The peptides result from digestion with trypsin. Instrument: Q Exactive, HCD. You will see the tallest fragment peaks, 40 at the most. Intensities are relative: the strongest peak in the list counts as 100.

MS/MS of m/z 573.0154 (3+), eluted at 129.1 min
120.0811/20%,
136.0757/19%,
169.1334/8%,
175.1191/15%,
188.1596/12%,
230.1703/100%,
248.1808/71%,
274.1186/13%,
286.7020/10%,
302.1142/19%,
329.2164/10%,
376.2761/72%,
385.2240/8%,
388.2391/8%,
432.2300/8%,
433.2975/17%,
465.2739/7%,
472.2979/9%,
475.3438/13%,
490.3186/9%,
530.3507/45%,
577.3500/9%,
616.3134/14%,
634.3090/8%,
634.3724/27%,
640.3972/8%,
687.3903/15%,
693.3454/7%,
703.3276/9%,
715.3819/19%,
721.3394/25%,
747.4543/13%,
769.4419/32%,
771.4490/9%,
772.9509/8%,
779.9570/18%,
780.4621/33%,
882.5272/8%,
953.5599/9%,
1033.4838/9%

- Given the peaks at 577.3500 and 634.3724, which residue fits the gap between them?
  The gap equals 57.0224 and corresponds to glycine (G), which has a residue mass of 57.0215.

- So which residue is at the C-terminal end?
  K, that is, lysine.

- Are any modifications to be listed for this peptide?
  Yes. To report: a TMT 6/10/11-plex tag on the N-terminus and a TMT 6/10/11-plex tag on K12.

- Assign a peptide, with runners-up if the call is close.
  [TMT6plex]-ASLRELALGSNK[TMT6plex]
Est. probability: 99%
Runners-up: none close

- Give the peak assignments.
  376.2761 [y1]; 490.3186 [y2]; 577.3500 [y3]; 634.3724 [y4]; 747.4543 [y5]; 388.2391 [b2]; 329.2164 [b4²⁺]; 640.3972 [b4-NH3]; 769.4419 [b5-NH3]; 385.2240 [b5-NH3²⁺]; 882.5272 [b6-NH3]; 953.5599 [b7-NH3]; 230.1703 [whole tag]

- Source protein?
  Ribonuclease inhibitor (RNH1, P13489), residues 227 to 238.

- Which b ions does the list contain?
  b2 and b4.

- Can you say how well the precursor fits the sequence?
  m/z (calc) = 573.0173; error = -3.3 ppm.